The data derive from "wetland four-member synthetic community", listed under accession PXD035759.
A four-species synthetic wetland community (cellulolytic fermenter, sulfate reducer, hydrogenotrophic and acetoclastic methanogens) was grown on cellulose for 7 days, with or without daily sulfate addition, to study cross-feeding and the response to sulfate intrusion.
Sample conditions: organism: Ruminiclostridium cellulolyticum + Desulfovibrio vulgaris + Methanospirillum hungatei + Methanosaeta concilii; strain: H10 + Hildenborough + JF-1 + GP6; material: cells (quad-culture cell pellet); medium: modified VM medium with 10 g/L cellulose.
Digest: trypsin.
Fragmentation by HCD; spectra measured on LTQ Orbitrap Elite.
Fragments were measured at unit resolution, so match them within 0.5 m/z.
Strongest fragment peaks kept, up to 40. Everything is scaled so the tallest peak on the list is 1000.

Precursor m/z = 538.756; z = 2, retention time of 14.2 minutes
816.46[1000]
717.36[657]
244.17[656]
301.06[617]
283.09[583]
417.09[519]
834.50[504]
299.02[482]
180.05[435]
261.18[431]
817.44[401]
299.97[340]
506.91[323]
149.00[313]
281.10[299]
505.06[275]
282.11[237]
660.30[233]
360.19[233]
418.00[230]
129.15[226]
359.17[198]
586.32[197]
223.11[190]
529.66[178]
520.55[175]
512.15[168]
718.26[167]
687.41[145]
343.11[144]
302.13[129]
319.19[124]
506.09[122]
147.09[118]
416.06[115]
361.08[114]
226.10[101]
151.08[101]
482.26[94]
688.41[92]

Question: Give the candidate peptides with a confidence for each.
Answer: IM(+15.99)VGPEDSGR
Reliability: 99%
Also possible: none close

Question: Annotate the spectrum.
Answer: 816.46 is y8; 717.36 is y7; 417.09 is b4; 261.18 is b2; 817.44 is y8 isotope; 660.30 is y6; 360.19 is b3; 359.17 is y7²⁺; 529.66 is prec-H2O²⁺; 718.26 is y7 isotope; 319.19 is y3; 482.26 is y9²⁺

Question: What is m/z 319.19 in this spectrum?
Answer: m/z 319.19 is due to y3, that is, the last 3 residues (SGR), charge 1+.

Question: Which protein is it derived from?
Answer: Acetyl-CoA decarbonylase/synthase complex subunit gamma (cdhE, F4C0K3, Methanothrix soehngenii), residues 450 to 459.